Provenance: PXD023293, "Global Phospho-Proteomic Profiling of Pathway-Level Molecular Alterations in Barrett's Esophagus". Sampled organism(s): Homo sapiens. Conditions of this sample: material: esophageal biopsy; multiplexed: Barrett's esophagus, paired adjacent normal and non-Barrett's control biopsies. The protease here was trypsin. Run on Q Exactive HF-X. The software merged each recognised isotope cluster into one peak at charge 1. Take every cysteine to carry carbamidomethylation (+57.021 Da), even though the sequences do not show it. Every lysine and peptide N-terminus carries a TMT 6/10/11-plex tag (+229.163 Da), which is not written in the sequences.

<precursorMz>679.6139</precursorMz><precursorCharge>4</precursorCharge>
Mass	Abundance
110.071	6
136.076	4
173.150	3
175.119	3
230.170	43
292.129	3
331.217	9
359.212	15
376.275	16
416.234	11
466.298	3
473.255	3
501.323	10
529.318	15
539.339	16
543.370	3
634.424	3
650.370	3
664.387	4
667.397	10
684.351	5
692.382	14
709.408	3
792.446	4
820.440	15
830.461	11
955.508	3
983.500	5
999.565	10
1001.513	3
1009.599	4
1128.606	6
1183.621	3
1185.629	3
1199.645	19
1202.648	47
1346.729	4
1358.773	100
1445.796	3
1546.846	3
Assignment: VTEGQQERLERQHWTMTK (weak)
Peak annotations:
mz,ion
110.071,imm(H)
230.170,intact tag
376.275,y_1
692.382,y_4-NH3
709.408,y_4
983.500,b_7-H2O
1001.513,b_7